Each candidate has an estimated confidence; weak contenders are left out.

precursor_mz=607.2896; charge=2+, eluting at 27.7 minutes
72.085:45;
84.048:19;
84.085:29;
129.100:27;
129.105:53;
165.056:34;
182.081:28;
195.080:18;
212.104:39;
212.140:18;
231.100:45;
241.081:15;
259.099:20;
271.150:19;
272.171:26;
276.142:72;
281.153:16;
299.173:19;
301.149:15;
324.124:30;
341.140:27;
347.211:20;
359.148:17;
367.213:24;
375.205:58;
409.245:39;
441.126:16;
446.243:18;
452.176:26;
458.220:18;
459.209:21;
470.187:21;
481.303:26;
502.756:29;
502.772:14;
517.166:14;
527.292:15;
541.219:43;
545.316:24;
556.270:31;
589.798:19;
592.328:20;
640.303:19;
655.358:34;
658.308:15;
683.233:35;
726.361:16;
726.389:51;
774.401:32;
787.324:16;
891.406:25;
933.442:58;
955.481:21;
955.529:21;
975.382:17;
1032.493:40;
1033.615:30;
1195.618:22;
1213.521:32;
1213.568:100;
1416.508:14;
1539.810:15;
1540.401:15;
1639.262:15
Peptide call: EETQAVM(+15.99)KVY
P(correct): 99%
Calculated monoisotopic mass: 1212.5696 Da
Share of listed intensity explained: 35%
Bonds covered: 7 of 9
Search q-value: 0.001
Species: Homo sapiens
Neutral mass: 1212.565 Da
Residues the ladder does not order: T3-Q4
Assigned peaks:
933.442,b8
375.205,int VM(+15.99)K
726.389,y6
231.100,a2
541.219,b5-H2O
1032.493,b9
409.245,y3
655.358,y5
556.270,y4
182.081,y1
470.187,b4-H2O
955.481,y8
299.173,int QAV
640.303,b6-H2O
446.243,int AVM(+15.99)K
458.220,b8-H2O(2+)
787.324,b7-H2O
281.153,y2
301.149,int TQA
658.308,b6
241.081,b2-H2O

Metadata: The sample under study is from Homo sapiens. Experimental condition: strain: LCL 721.220; material: B-lymphoblast cell line; genotype: HLA-B*44:02 with tapasin; extract: MHC class I immunoaffinity purified peptides, acid eluted; fraction: 2. Peptides analyzed as is, no protease digest. Instrument used: TripleTOF 5600.